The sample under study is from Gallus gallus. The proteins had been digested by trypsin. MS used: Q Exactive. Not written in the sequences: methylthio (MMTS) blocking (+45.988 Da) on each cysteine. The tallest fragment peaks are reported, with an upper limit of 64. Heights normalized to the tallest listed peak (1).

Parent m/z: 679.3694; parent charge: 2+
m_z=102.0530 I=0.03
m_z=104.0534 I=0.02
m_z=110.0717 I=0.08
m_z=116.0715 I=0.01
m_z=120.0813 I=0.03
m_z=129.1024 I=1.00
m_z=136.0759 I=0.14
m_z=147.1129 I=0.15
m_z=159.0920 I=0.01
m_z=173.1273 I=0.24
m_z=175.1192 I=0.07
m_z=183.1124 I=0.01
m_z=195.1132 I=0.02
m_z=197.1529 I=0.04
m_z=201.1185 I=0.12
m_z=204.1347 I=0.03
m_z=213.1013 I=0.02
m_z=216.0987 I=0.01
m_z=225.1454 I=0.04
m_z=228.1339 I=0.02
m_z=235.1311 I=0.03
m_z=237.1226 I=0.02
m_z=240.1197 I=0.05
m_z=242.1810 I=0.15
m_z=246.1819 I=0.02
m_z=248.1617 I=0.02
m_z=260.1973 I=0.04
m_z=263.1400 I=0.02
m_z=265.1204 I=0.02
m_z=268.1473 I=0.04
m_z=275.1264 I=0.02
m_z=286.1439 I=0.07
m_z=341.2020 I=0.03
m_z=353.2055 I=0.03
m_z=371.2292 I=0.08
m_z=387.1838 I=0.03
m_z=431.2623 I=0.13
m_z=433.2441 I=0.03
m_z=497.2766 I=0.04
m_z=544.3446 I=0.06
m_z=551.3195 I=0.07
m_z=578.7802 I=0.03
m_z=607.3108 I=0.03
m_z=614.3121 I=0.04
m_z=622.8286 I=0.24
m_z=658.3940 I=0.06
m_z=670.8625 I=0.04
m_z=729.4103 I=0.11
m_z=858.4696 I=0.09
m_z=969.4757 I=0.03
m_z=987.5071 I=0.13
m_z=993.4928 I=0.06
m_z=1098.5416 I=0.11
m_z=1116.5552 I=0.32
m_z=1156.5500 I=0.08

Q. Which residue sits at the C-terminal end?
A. It is lysine (K).

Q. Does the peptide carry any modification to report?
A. The answer is no.

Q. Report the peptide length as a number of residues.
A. Peptide length = 12 residues.

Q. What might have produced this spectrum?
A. LKEEEANIGNIK
Certainty: 99%

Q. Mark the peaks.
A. 129.1024 [y1-H2O], 1116.5552 [y10], 622.8286 [y11(2+)], 147.1129 [y1], 987.5071 [y9], 431.2623 [y4], 1098.5416 [b10], 858.4696 [y8], 371.2292 [b3], 658.3940 [y6], 544.3446 [y5], 260.1973 [y2], 670.8625 [parent-NH3(2+)], 614.3121 [y11-NH3(2+)]